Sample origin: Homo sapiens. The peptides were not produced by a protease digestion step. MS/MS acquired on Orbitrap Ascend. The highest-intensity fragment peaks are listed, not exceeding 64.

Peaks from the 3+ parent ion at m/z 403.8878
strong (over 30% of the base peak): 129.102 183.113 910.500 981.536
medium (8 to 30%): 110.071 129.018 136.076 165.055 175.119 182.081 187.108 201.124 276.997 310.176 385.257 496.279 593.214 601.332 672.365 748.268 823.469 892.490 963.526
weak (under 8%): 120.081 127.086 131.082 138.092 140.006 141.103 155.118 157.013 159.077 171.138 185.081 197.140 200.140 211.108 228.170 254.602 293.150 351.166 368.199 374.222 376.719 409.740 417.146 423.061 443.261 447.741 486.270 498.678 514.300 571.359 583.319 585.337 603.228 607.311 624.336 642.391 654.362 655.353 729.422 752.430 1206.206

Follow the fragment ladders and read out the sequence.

The 3+ precursor at m/z 403.8878 corresponds to a neutral mass of 1208.642 Da.

y series | from C-terminus | start H2O + H+ (19.018):
y1 182.081: +163.063 = Y
y2 310.176: +128.095 = K
y4 496.279: +186.103 = a gap that could be S + V
y5 624.336: +128.057 = Q
y6 752.430: +128.094 = K
y7 823.469: +71.039 = A
y8 910.500: +87.031 = S
y9 981.536: +71.036 = A
The last y ion falls 228.11 short of MH+, which corresponds to a gap that could be D + L/I, or E + V, or M + P

Partial sequence: <gap 228.11>ASAKQ<gap 186.103>KY.

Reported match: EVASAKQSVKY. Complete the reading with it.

EV weighs 228.111, for the gap of 228.11.
SV weighs 186.100, for the gap of 186.103.
Whole peptide: calculated 1208.640 Da, measured 1208.642.

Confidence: 99%
Annotated peaks:
m/z 182.081: y_1
m/z 310.176: y_2
m/z 496.279: y_4
m/z 624.336: y_5
m/z 752.430: y_6
m/z 376.719: y_6++
m/z 823.469: y_7
m/z 910.500: y_8
m/z 981.536: y_9
m/z 293.150: y_2-NH3
m/z 607.311: y_5-NH3
m/z 892.490: y_8-H2O
m/z 963.526: y_9-H2O
m/z 211.108: b_2-H2O
m/z 201.124: a_2
m/z 443.261: internal KQSV
m/z 136.076: Y immonium